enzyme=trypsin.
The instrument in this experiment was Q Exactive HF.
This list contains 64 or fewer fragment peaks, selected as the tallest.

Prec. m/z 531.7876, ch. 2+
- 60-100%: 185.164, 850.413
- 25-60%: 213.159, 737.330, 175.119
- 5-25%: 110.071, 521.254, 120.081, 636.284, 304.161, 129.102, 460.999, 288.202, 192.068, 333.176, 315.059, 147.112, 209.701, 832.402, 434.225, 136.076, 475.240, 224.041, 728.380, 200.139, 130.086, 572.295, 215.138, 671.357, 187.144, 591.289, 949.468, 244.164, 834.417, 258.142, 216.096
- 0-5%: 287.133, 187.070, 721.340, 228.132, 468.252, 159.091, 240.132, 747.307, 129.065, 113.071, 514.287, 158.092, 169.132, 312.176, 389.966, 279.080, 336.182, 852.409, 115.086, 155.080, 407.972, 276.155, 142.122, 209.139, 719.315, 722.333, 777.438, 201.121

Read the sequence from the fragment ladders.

The neutral mass is 1061.561 Da for the 2+ precursor at m/z 531.7876.

The y-ion series, read from the C-terminus, with a start of 19.018 (water plus a proton):
y1 147.112: +128.094 = K
y2 276.155: +129.043 = E
y3 333.176: +57.021 = G
y4 434.225: +101.049 = T
y5 521.254: +87.029 = S
y6 636.284: +115.030 = D
y7 737.330: +101.046 = T
y8 850.413: +113.083 = L/I
y9 949.468: +99.055 = V
Remaining mass between the last y ion and MH+: 113.10 = L/I

Spectrum assigned to LVLTDSTGEK (calc. 1061.560 Da). Note that the steps do not separate L from I.

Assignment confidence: 99%
Matched peaks: 147.112 (y1), 276.155 (y2), 333.176 (y3), 434.225 (y4), 521.254 (y5), 636.284 (y6), 737.330 (y7), 850.413 (y8), 949.468 (y9), 475.240 (y9²⁺), 213.159 (b2), 129.102 (y1-H2O), 130.086 (y1-NH3), 258.142 (y2-H2O), 719.315 (y7-H2O), 832.402 (y8-H2O), 185.164 (a2), 187.070 (internal GE), 187.144 (internal LT-CO), 215.138 (internal LT)